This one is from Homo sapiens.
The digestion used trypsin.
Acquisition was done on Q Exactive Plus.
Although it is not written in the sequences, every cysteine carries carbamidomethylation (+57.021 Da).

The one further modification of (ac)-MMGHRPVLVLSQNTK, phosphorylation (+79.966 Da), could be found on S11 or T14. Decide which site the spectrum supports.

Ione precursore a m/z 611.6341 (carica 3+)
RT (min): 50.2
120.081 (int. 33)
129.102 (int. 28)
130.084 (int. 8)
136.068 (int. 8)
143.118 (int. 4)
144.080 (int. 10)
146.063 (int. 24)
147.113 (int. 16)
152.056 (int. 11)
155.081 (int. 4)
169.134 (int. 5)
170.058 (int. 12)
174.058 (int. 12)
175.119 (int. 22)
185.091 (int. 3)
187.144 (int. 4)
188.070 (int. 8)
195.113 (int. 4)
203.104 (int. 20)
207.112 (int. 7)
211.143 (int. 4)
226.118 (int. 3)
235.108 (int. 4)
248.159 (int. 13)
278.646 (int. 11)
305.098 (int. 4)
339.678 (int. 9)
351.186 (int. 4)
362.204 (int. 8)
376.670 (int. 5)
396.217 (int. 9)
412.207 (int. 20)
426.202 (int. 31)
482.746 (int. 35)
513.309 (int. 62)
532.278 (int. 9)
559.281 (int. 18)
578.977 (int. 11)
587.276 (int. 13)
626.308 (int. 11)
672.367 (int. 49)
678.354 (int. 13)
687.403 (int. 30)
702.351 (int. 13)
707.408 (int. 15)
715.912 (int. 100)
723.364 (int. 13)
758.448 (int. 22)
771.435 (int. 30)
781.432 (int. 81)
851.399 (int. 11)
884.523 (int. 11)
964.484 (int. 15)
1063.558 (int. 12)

ion(s): y2+ at 248.159 and y3+ at 362.204 | fits: S11 | does not fit: T14. Answer: S11 ((ac)-MMGHRPVLVLS(ph)QNTK).

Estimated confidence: very strong, 98%
Ion assignments: 715.912 = y13-H3PO4++; 781.432 = y14-H3PO4++; 672.367 = y6-H3PO4+; 482.746 = b8++; 426.202 = b7++; 687.403 = y12-H3PO4++; 771.435 = y7-H3PO4+; 129.102 = y1-H2O+; 146.063 = a1+; 559.281 = y5-H3PO4+; 147.113 = y1+; 964.484 = b8+; 248.159 = y2+; 174.058 = b1+; 1063.558 = b9+; 851.399 = b7+; 578.977 = precursor-H3PO4+++; 884.523 = y8-H3PO4+; 532.278 = b9++; 362.204 = y3+; 130.084 = y1-NH3+; 376.670 = b6++; 351.186 = GHR internal; 305.098 = b2+